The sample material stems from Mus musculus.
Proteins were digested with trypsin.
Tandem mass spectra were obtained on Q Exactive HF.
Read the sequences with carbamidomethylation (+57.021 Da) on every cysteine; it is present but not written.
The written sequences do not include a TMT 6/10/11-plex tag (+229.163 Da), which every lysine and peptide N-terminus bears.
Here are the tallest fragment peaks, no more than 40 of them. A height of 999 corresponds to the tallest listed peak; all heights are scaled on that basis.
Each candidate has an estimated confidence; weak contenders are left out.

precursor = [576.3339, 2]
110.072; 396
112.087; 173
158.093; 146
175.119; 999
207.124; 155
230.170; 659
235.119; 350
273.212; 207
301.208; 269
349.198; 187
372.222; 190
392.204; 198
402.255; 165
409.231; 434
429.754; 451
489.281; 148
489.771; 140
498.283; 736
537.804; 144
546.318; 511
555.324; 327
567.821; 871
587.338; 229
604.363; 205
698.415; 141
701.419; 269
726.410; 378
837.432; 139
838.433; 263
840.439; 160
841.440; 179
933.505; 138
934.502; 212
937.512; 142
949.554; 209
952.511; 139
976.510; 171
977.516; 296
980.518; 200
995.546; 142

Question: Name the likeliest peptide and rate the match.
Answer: ATGQRPHR
Conf.: 99%

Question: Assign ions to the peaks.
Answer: y1 = 175.119 | precursor-NH3^2+ = 567.821 | tag ion = 230.170 | y3 = 409.231 | immonium H = 110.072 | b5-NH3 = 726.410 | int PH = 235.119 | b1 = 301.208 | b4 = 587.338 | a1 = 273.212 | y3-NH3 = 392.204 | b5^2+ = 372.222 | immonium R-NH3 = 112.087 | b2 = 402.255 | int PH-CO = 207.124 | b7^2+ = 489.281 | y1-NH3 = 158.093

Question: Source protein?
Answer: Tryptophan--tRNA ligase, cytoplasmic (Wars1, P32921), residues 127 to 134.

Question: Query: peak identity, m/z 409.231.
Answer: m/z 409.231 is y3: the last 3 residues (PHR), charge 1+.

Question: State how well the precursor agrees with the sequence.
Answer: Calculated m/z: 576.3334; error: +0.9 ppm.